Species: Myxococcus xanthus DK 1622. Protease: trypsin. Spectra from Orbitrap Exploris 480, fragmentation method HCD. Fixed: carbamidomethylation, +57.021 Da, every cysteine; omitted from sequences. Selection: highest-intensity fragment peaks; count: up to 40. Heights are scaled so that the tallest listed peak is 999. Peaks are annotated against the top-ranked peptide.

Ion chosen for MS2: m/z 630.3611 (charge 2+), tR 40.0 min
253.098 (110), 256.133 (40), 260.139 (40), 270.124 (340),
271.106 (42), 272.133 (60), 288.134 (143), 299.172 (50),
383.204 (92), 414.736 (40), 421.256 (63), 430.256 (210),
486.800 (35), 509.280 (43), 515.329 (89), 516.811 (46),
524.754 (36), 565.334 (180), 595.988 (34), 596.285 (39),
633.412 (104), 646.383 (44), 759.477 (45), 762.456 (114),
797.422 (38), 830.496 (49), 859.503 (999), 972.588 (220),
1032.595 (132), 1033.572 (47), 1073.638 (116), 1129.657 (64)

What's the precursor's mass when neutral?
Result 1258.708 Da; calc: (m/z − 1.00728) × 2.

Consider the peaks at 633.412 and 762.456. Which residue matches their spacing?
The step is 129.044; glutamate (E) has residue mass 129.043 and matches it.

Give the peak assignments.
260.14 a2 | 270.12 b2-H2O | 288.13 b2 | 383.20 b3-H2O | 421.26 y3 | 430.26 y7^2 | 486.80 y8^2 | 633.41 y5 | 762.46 y6 | 859.50 y7 | 972.59 y8 | 1073.64 y9

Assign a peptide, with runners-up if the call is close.
WTLPEVLVFR
Confidence: 99%

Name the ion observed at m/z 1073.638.
Peak m/z 1073.638 -> y9: the last 9 residues (TLPEVLVFR), charge 1+.

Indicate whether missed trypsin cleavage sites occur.
No missed cleavages.

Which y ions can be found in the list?
y3, y5, y6, y7, y8 and y9.

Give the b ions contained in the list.
b2.